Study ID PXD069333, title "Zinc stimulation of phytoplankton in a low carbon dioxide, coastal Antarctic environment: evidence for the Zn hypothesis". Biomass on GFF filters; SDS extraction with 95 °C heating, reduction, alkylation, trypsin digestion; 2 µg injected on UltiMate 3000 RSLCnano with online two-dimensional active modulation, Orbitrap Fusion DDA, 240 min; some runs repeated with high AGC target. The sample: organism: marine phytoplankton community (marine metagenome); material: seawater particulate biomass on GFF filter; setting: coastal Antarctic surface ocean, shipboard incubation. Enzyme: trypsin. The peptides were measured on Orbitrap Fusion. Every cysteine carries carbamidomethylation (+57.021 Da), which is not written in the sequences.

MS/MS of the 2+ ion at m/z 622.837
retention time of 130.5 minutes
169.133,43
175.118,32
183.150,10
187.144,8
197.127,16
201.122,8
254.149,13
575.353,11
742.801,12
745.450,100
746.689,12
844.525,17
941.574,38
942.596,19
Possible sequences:
1) DGMPVGLSVTLR - 90%
Modified residues: none
Theoretical neutral mass: 1243.6595 Da
Intensity explained: 82%
Cleavages seen: 5 of 11
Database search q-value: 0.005
Stretches of unproven order: D1-M3, G6-L7, S8-L11
Assignments:
  169.133 internal PV-CO
  175.118 y(1)
  197.127 internal PV
  201.122 internal LS
  254.149 internal PVG
  575.353 y(5)
  745.450 y(7)
  844.525 y(8)
  941.574 y(9)